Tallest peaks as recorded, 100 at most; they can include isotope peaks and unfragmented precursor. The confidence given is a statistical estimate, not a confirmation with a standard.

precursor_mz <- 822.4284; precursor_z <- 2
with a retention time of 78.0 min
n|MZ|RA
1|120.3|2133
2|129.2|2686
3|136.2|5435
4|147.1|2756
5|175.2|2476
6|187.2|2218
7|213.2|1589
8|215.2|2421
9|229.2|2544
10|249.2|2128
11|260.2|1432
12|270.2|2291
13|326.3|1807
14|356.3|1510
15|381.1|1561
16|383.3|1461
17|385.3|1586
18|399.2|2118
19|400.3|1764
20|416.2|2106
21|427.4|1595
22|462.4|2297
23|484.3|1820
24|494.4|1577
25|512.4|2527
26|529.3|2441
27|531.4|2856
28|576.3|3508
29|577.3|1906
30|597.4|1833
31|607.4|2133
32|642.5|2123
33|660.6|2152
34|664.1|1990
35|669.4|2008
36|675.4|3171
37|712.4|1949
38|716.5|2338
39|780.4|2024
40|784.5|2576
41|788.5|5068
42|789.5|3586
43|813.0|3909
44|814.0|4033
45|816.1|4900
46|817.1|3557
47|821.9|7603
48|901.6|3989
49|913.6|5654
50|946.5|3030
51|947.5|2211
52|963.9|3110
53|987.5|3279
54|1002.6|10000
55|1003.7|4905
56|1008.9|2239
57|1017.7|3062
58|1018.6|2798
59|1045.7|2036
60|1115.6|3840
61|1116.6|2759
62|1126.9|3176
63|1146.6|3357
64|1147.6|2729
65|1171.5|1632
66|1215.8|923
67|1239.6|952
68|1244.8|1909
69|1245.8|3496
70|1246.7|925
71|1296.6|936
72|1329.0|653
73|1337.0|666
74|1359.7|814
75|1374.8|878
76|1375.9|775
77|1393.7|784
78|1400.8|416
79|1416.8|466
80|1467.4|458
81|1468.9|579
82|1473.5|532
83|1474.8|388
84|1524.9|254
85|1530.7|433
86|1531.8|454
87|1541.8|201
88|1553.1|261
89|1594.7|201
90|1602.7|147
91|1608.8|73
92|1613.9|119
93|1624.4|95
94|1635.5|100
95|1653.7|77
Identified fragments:
147.1 → y1 +K
462.4 → y4 +DAE
576.3 → y5 +N
675.4 → y6 +V
788.5 → y7 +L
901.6 → y8 +I
1002.6 → y9 +T
1115.6 → y10 +I
1244.8 → y11 +E
1359.7 → y12 +N[+0.9840]
1530.7 → y14 +GN
400.3 → b4
529.3 → b5 +E
129.2 → y1-H2O
383.3 → b4-NH3
512.4 → b5-NH3
813.0 → precursor-H2O++
1003.7 → y9 M+1
1116.6 → y10 M+1
1531.8 → y14 M+1
Sequence: IGNN[+0.9840]EITILVNDAEK
Confidence: fair
Alternatives: IGN[+0.9840]NEITILVNDAEK - speculative
The peaks do not settle the modification site.

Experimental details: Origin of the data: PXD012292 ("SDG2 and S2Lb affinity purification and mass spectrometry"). Source organism: Arabidopsis thaliana. The sample: material: seedlings; time: 10 days old. Digestion of the proteins employed trypsin. Analysis was carried out on Orbitrap Fusion. Low-resolution MS/MS; allow 0.5 m/z on fragment masses.